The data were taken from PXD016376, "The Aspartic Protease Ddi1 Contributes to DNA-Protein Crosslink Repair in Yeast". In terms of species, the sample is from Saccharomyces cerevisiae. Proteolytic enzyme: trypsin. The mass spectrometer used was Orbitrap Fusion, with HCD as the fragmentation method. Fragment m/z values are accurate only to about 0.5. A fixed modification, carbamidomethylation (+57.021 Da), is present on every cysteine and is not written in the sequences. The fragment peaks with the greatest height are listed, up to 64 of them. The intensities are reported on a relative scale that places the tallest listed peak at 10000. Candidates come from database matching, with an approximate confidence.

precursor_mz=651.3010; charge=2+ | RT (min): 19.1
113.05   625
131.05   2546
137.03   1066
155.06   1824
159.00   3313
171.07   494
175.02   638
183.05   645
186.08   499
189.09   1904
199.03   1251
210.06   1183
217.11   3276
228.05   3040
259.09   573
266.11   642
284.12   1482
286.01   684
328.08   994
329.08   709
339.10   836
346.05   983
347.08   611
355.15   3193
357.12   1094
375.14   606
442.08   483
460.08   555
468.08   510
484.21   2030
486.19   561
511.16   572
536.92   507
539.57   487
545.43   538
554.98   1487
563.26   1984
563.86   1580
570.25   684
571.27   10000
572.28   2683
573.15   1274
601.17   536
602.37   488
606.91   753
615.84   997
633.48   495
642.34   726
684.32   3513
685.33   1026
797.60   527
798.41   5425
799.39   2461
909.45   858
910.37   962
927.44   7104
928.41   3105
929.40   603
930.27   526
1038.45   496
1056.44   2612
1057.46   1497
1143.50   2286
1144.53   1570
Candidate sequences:
  ASSEENISEAEK(+8), high
Formula: C45[13C]6H84N12[15N]2O25; Calculated monoisotopic mass: 1300.5874 Da; Mass error: +0.0 ppm; Bonds covered: 11 of 11; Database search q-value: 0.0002
Ion assignments: 155.06: y1; 284.12: y2; 355.15: y3; 484.21: y4; 571.27: y5; 684.32: y6; 798.41: y7; 927.44: y8; 1056.44: y9; 1143.50: y10; 615.84: y11(2+); 159.00: b2; 375.14: b4; 137.03: y1-18; 266.11: y2-18; 909.45: y8-18; 910.37: y8-17; 1038.45: y9-18; 563.26: y10-18(2+); 228.05: b3-18; 357.12: b4-18; 486.19: b5-18; 601.17: b6-17; 131.05: a2; 642.34: precursor-18(2+); 572.28: y5 isotope; 685.33: y6 isotope; 799.39: y7 isotope; 928.41: y8 isotope; 1057.46: y9 isotope; 1144.53: y10 isotope